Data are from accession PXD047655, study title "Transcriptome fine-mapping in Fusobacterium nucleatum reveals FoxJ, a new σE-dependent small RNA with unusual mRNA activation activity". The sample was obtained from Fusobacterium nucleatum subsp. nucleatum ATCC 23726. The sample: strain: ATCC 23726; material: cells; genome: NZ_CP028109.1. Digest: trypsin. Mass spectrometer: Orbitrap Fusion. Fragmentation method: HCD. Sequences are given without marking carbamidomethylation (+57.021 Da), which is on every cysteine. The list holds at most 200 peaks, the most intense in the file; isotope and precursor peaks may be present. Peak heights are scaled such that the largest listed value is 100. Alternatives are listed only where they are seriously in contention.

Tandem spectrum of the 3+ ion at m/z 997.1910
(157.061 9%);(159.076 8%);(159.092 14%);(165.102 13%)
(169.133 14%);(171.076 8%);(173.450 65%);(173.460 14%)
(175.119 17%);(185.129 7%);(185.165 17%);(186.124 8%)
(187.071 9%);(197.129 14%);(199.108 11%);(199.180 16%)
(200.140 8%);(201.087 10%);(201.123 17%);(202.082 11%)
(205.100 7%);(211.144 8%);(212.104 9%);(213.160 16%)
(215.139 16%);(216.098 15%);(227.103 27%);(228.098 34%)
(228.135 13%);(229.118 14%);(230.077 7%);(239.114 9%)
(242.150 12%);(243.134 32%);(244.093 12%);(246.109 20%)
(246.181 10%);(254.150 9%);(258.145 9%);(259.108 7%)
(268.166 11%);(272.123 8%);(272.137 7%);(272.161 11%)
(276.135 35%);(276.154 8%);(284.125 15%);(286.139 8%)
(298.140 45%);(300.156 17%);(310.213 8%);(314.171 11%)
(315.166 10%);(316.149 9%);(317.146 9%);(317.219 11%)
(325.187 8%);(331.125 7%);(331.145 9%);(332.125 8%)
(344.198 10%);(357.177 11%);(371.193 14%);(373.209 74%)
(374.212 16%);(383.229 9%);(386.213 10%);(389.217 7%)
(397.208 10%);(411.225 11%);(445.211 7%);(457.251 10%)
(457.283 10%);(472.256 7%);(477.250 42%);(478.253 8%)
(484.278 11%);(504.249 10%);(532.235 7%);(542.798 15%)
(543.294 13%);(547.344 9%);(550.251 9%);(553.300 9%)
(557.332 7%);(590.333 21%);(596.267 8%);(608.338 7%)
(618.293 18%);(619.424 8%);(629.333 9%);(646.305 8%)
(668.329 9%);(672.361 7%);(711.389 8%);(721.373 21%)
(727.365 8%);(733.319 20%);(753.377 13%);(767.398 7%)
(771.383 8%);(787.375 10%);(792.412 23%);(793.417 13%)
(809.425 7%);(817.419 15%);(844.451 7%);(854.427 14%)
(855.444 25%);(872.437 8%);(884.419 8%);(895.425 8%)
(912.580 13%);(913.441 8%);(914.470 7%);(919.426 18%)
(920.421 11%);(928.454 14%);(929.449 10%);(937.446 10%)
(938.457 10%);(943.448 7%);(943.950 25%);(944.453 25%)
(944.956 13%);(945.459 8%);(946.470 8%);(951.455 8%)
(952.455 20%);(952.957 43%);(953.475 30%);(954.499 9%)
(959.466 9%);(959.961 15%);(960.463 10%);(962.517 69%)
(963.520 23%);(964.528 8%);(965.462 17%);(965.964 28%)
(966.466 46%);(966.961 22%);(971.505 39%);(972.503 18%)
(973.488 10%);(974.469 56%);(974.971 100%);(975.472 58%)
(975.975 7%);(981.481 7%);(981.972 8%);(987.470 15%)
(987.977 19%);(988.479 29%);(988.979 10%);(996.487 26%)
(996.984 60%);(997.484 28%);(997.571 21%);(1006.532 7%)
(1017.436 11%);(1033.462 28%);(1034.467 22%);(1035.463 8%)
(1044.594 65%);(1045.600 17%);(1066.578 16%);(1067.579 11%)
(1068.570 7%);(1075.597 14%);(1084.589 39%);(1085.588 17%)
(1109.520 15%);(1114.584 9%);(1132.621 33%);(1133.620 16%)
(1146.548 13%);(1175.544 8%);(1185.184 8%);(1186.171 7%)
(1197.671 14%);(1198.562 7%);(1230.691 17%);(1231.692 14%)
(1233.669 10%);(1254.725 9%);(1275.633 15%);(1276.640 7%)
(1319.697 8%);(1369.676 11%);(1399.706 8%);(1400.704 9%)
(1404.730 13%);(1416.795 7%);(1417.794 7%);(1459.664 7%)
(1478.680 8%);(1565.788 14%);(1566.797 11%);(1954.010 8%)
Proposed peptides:
#1 EGLIDKDTVIIEATSGNTGIGLAMICAVK (confidence 0.99)
PTMs: only the fixed ones
Elemental formula: C128H221N33O44S2
Monoisotopic mass: 2988.5512 Da
Precursor mass error: +0.0 ppm
Intensity explained: 24%
Bonds covered: 18 of 28
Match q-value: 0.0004
From protein: cysteine synthase (cysK, D5RBE8)
Organism: Fusobacterium nucleatum
Fragment annotation: 246.181 [y2+], 317.219 [y3+], 477.250 [y4+], 590.333 [y5+], 721.373 [y6+], 792.412 [y7+], 962.517 [y9+], 1075.597 [y10+], 1132.621 [y11+], 1233.669 [y12+], 1404.730 [y14+], 187.071 [b2+], 300.156 [b3+], 771.383 [b7+], 872.437 [b8+], 971.505 [b9+], 1084.589 [b10+], 542.798 [b10++], 1197.671 [b11+], 608.338 [y12-H2O++], 753.377 [b7-H2O+], 854.427 [b8-H2O+], 1066.578 [b10-H2O+], 159.076 [a2+], 272.161 [a3+], 228.098 [TSG-H2O internal], 228.135 [GIG internal], 242.150 [GLA internal], 246.109 [TSG internal], 298.140 [DTV-H2O internal], 314.171 [IEA internal], 316.149 [DTV internal], 317.146 [ATSG internal], 331.145 [CAV internal], 478.253 [y4+ 13C], 793.417 [y7+ 13C], 963.520 [y9+ 13C], 964.528 [y9+ 13C2], 972.503 [b9+ 13C], 1067.579 [b10-H2O+ 13C], 1085.588 [b10+ 13C], 1133.620 [y11+ 13C]